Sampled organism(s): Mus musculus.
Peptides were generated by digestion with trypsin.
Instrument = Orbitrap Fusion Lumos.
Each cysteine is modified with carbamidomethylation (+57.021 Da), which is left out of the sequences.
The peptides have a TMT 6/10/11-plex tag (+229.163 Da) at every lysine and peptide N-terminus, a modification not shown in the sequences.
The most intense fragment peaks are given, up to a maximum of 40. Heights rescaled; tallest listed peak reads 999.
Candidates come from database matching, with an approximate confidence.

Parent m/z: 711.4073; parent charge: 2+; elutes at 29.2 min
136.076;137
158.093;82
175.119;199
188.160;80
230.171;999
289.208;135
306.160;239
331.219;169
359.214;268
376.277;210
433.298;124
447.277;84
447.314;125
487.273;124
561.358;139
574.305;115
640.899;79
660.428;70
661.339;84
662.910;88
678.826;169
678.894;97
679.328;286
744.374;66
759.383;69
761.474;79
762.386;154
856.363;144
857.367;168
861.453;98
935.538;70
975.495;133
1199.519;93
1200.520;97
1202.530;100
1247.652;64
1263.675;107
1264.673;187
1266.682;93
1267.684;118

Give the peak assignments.
intact tag (230.171), b(1) (359.214), y(1) (376.277), a(1) (331.219), b(5) (762.386), y(3) (561.358), b(7) (975.495), y(2) (447.314), b(2) (487.273), b(3) (574.305), b(6) (861.453), b(4) (661.339), y(5) (761.474), y(7) (935.538), y(4) (660.428), b(5)-H2O (744.374)

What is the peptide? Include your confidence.
EQSSTVNAK [99%]

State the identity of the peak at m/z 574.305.
m/z 574.305 is assigned as b(3), that is, the first 3 residues (EQS), charge 1+.

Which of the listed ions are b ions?
b1, b2, b3, b4, b5, b6 and b7.